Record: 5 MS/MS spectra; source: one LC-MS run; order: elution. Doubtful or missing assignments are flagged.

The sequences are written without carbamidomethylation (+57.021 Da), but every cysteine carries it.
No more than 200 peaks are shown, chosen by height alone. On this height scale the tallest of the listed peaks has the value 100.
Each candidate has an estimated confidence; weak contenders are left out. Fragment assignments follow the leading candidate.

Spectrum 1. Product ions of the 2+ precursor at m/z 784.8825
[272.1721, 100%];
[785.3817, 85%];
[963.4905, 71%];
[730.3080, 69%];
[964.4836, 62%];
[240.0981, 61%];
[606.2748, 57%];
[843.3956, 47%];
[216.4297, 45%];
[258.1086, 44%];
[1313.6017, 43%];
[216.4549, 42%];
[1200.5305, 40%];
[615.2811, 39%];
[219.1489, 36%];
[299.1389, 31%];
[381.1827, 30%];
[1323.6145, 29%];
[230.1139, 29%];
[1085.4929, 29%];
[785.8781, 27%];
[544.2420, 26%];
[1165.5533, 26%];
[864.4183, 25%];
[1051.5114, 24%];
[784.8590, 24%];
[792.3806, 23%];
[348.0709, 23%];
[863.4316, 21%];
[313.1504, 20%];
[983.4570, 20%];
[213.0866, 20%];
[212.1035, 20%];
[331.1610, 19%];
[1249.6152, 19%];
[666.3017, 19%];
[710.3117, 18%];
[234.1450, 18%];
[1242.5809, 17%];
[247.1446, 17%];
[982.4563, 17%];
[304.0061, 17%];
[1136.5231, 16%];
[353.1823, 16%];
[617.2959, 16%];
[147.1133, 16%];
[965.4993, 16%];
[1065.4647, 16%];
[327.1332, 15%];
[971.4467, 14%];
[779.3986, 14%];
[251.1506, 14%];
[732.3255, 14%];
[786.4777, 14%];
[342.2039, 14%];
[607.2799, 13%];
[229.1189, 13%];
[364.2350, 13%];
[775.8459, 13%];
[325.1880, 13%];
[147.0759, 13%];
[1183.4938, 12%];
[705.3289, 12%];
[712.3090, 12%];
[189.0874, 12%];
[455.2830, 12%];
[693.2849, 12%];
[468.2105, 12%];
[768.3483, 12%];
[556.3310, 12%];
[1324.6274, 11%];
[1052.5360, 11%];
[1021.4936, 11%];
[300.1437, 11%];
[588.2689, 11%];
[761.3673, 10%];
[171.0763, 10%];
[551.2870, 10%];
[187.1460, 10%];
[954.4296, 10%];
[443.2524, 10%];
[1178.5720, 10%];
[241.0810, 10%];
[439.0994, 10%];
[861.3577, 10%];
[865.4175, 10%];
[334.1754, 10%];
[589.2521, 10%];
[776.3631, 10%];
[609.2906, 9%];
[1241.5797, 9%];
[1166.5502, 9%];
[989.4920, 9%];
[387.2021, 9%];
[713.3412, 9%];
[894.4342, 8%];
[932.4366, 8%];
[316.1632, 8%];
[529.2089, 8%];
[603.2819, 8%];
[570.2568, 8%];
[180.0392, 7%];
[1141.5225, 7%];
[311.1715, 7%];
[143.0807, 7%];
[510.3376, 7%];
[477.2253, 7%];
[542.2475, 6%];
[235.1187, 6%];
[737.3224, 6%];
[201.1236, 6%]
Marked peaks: 606.2748 [y6]; 251.1506 [b2]; 364.2350 [b3]; 864.4183 [b8]; 963.4905 [b9]; 189.0874 [y2-H2O]; 588.2689 [y6-H2O]; 589.2521 [y6-NH3]; 776.3631 [parent-NH3²⁺]; 607.2799 [y6 13C]; 865.4175 [b8 13C]
Proposed peptide: LHLADAQDVPNTSTS, 65%
Apparently also in the isolation window: EQLDNQLDAYM(ox)SK (2+), giving 147.1133 [y1]; 234.1450 [y2]; 258.1086 [b2]; 381.1827 [y3]; 544.2420 [y4]; 615.2811 [y5]; 730.3080 [y6]; 843.3956 [y7]; 971.4467 [y8]; 1085.4929 [y9]; 1313.6017 [y11]

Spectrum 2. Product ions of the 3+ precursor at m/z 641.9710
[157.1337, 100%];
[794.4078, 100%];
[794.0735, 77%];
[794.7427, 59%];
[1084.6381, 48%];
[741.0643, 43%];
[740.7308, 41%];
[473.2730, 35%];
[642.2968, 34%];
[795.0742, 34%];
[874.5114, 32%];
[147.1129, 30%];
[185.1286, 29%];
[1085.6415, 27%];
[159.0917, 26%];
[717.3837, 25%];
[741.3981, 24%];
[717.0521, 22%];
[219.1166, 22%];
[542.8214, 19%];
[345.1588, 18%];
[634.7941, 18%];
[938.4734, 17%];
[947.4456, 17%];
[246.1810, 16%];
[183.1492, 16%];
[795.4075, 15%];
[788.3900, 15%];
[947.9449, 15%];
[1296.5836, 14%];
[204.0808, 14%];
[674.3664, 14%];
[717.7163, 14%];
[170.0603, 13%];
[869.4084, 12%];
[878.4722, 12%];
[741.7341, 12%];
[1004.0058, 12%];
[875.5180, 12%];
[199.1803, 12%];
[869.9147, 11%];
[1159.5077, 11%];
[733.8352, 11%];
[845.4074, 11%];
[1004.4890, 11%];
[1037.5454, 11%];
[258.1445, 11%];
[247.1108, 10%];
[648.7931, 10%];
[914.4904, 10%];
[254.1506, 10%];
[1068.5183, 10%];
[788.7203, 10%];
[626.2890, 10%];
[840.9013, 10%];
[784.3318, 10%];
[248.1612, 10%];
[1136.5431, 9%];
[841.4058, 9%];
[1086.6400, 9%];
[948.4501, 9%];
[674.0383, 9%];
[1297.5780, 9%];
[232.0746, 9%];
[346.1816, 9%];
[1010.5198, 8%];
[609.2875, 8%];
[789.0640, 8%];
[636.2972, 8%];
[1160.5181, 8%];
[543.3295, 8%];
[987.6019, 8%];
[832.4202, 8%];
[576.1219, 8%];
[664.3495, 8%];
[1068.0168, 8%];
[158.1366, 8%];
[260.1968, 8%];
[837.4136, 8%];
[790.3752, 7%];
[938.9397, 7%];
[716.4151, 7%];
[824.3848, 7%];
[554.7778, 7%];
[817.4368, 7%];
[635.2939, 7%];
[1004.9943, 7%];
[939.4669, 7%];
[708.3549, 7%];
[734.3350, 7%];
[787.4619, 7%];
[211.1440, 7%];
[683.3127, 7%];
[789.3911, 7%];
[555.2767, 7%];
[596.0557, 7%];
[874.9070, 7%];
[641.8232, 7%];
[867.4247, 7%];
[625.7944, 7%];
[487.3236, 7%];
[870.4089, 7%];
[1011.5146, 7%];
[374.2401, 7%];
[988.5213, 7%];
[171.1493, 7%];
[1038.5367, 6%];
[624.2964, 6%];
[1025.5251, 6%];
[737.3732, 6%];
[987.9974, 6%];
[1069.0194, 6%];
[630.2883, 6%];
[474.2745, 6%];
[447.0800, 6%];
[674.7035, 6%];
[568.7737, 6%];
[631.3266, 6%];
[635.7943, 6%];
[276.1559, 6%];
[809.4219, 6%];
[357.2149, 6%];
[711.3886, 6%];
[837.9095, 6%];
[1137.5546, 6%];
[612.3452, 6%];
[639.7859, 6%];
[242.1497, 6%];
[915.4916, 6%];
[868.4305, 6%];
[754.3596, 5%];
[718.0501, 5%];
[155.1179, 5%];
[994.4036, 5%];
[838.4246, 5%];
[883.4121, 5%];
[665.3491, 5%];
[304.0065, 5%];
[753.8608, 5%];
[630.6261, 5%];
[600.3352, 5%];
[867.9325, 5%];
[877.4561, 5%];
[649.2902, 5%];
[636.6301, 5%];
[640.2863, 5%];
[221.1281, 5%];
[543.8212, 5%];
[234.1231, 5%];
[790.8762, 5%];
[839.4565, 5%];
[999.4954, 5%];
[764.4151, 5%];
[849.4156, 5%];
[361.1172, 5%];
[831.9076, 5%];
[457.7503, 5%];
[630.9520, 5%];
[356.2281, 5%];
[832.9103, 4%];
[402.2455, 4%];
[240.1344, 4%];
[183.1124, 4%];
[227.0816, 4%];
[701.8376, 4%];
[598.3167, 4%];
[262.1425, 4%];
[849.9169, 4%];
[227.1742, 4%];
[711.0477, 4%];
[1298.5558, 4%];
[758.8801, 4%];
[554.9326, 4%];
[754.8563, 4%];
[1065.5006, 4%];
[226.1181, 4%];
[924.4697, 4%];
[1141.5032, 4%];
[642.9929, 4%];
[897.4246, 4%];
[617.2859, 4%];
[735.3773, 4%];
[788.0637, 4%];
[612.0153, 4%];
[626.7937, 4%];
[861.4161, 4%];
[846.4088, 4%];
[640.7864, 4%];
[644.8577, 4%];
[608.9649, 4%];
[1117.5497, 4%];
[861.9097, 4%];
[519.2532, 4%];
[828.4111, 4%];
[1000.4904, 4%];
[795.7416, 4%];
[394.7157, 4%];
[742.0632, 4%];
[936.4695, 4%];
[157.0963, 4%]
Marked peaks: no ion series assigned
Proposed peptide: no reliable match

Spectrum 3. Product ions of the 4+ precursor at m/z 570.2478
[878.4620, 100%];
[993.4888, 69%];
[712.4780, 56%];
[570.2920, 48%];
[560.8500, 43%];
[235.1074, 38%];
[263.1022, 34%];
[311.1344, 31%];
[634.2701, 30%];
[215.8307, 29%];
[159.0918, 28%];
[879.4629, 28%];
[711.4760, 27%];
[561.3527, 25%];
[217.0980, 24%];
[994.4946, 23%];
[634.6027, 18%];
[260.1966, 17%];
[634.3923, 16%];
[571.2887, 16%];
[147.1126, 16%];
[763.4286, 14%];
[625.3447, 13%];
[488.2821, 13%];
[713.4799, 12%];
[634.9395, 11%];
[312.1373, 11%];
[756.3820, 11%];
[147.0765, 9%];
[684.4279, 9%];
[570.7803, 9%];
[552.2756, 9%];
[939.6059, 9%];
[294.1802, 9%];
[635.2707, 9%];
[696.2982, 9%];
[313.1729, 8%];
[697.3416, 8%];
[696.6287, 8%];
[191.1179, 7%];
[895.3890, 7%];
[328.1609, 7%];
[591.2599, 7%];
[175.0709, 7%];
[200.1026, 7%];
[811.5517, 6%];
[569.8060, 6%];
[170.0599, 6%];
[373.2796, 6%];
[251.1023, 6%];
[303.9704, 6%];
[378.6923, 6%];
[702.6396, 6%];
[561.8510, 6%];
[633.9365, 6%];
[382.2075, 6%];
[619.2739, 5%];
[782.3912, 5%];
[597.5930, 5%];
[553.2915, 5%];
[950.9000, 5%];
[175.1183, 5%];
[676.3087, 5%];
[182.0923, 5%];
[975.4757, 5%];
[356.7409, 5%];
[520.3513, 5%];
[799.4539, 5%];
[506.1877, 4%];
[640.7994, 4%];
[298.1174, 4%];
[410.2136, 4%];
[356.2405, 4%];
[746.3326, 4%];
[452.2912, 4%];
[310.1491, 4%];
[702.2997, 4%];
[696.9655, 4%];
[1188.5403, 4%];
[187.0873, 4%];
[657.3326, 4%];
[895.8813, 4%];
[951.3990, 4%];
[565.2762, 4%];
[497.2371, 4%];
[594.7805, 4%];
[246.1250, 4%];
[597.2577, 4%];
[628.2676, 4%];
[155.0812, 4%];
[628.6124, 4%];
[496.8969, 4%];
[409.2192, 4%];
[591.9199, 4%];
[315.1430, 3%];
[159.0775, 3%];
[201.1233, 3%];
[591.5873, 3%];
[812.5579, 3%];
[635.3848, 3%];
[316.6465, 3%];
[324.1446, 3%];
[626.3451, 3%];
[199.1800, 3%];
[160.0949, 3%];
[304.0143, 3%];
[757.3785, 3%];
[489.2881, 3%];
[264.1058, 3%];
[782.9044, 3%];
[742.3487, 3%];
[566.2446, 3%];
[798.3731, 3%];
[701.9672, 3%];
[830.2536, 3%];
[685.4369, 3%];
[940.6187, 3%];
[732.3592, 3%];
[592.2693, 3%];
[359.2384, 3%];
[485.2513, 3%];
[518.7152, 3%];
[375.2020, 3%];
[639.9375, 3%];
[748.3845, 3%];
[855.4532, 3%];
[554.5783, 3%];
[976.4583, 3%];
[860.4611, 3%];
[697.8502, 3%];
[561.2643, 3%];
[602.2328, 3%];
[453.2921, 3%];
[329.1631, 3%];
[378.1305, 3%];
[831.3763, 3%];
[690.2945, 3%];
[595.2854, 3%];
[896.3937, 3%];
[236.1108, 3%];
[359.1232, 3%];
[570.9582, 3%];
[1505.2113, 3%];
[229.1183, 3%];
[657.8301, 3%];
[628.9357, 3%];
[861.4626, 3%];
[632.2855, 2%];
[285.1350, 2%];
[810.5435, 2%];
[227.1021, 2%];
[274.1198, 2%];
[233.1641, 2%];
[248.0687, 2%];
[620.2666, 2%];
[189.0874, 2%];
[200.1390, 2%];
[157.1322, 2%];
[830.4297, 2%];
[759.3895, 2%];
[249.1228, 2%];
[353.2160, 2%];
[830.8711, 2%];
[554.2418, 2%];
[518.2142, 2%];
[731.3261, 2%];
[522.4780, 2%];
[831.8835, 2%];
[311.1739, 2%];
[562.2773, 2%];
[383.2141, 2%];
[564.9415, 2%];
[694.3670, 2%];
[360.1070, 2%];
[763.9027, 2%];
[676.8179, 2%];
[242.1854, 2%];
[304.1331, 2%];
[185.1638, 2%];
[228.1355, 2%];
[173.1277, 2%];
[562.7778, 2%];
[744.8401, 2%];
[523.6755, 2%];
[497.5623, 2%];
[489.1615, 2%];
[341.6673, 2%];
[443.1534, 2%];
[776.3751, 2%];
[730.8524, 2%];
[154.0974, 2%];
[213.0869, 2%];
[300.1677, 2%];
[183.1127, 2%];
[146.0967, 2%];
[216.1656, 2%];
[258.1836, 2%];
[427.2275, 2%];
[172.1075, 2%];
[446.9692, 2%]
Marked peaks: no ion series assigned
Proposed peptide: not identified
Part of the spectrum fits: FDDENFILK (2+), giving 147.1126 [y1]; 260.1966 [y2]; 263.1022 [b2]; 373.2796 [y3]; 378.1305 [b3]; 520.3513 [y4]; 634.3923 [y5]; 878.4620 [y7]; 993.4888 [y8]

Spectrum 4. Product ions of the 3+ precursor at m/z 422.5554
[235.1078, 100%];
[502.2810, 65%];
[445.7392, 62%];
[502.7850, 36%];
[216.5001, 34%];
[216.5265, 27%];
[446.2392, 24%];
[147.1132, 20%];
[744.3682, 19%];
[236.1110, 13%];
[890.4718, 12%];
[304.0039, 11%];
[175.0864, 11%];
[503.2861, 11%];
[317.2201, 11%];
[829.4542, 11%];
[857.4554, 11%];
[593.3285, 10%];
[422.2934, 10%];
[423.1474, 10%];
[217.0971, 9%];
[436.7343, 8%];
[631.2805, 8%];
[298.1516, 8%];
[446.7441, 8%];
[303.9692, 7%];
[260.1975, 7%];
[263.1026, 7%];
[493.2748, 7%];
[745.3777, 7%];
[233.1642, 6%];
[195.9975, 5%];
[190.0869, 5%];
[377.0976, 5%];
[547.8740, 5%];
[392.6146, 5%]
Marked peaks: no ion series assigned
Proposed peptide: no peptide assigned

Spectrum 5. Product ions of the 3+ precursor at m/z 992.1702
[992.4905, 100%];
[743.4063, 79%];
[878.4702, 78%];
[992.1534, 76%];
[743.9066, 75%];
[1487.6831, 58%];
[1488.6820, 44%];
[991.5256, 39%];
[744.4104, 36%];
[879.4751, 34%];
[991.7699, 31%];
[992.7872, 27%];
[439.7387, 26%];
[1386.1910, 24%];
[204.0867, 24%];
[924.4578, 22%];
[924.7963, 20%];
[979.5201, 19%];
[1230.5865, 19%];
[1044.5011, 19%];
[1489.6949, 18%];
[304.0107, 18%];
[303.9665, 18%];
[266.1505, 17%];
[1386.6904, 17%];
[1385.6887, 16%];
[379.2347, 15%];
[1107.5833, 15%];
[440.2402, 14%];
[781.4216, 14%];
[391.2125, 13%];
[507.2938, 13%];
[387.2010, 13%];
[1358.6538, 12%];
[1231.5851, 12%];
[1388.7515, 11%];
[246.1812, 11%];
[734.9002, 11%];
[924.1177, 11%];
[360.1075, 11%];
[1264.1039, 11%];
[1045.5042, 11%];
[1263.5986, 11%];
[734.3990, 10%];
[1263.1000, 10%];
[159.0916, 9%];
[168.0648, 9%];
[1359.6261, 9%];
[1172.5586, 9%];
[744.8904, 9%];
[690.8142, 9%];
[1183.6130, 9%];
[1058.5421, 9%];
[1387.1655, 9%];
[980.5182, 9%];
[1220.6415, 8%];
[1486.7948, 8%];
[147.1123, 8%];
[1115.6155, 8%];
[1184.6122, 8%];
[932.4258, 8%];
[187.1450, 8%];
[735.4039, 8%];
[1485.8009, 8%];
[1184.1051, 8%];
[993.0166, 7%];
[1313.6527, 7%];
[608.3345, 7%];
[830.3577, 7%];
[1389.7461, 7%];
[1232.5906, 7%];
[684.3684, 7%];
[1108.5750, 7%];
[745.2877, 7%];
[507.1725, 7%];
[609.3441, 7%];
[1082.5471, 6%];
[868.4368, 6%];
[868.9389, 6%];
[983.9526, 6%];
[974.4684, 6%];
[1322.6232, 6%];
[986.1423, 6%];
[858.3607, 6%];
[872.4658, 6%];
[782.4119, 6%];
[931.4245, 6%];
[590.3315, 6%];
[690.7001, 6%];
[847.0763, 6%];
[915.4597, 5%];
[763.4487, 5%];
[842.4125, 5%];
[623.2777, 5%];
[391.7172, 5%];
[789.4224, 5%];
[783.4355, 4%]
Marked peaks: no ion series assigned
Proposed peptide: none found

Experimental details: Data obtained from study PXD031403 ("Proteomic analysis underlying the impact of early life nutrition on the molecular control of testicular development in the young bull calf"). Sample organism: Bos taurus. Recorded for this sample: material: testes parenchyma. Digestion was done with trypsin. Measured on Q Exactive (HCD).